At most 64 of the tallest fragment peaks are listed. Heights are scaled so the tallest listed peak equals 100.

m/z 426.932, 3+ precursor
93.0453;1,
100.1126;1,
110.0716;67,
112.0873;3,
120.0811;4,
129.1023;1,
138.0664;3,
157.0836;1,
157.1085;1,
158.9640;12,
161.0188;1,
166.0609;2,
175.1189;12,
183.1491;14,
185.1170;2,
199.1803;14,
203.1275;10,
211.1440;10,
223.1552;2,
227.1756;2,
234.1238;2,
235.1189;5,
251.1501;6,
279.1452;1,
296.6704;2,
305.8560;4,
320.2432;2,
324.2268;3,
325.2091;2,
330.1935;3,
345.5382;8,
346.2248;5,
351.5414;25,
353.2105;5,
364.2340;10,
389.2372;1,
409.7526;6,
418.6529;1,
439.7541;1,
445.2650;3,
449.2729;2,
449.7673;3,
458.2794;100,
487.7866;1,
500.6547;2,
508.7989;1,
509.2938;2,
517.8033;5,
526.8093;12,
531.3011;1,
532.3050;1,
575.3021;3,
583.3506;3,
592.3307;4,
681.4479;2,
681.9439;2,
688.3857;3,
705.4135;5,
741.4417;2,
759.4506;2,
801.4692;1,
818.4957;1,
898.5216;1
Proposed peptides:
1. LLHPILFGGRR (confident, 99%)
Chemical formula: C60H99N19O12; Explained intensity: 81%; Cleavages seen: 8 of 10
Annotated peaks: imm. H = 110.07, imm. R-NH3 = 112.09, imm. F = 120.08, y1-H2O = 157.11, y1 = 175.12, internal PI-CO = 183.15, a2 = 199.18, internal PI = 211.14, internal LH-CO = 223.16, b2 = 227.18, internal HP = 235.12, internal LH = 251.15, y5++ = 296.67, y8+++ = 305.86, internal PIL = 324.23, b3-H2O = 346.22, y9+++ = 351.54, y6++ = 353.21, b3 = 364.23, y10+++ = 389.24, y7++ = 409.75, y4 = 445.27, y8-NH3++ = 449.77, y8++ = 458.28, y9++ = 526.81, y5-NH3 = 575.30, y10++ = 583.35, y5 = 592.33, y6-NH3 = 688.39, y6 = 705.41, y7-NH3 = 801.47, y7 = 818.50, y8-NH3 = 898.52

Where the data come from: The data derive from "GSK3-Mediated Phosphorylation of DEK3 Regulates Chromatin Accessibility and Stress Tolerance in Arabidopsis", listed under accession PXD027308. The sample originates from Arabidopsis thaliana. Proteolysis: trypsin. Peptides were fragmented with HCD and the spectra were recorded on Q Exactive.